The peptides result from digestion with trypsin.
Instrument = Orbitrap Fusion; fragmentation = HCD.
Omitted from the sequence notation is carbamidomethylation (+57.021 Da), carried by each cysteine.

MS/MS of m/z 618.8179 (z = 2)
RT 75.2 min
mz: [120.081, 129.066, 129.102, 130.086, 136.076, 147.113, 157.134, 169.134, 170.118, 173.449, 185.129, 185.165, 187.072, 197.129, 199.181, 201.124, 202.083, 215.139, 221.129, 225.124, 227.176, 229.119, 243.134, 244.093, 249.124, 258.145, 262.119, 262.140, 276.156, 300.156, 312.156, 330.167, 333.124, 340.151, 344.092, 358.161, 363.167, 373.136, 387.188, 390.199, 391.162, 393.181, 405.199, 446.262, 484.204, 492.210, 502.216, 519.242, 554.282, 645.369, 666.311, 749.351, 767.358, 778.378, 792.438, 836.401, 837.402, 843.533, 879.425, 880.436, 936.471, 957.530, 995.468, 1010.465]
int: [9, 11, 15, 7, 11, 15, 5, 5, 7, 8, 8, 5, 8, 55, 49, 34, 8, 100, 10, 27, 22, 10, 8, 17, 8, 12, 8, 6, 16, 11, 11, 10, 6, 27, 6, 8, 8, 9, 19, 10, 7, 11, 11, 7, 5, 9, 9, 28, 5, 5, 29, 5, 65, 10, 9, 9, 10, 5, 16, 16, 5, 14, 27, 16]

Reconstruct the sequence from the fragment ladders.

Precursor m/z 618.8179 at 2+ works out to 1235.621 Da neutral mass.

From a start of water plus a proton (19.018), the y ions read from the C-terminal end:
y1 147.113: +128.095 = K
y2 262.140: +115.027 = D
y3 393.181: +131.041 = M
y(n) 778.378: +385.197 = residues not identified by this step
y(n) 879.425: +101.047 = T
y(n) 1010.465: +131.040 = M
What is left from the last y ion to MH+: 226.16 = a gap consistent with L/I + L/I

The steps fix <226.16>MT<385.197>MDK, where a mass stands for residues that they leave open.

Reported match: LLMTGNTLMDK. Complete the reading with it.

LL weighs 226.168, for the gap of 226.16.
GNTL weighs 385.196, for the gap of 385.197.
Calculated mass 1235.625 Da; observed 1235.621 Da.

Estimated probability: 99%
Interpreted peaks:
m/z 147.113: y1 +K
m/z 262.140: y2 +D
m/z 393.181: y3 +M
m/z 778.378: y7
m/z 879.425: y8 +T
m/z 1010.465: y9 +M
m/z 227.176: b2 +LL
m/z 129.102: y1-H2O
m/z 130.086: y1-NH3
m/z 199.181: a2
m/z 880.436: y8 13C
Apparently also in the isolation window: EIDITFNEEK, 2+, precursor 619.30. Ions: b2 243.134, y2 276.156, b3 358.161, y3 405.199, y4 519.242, y5 666.311, y6 767.358, y8 995.468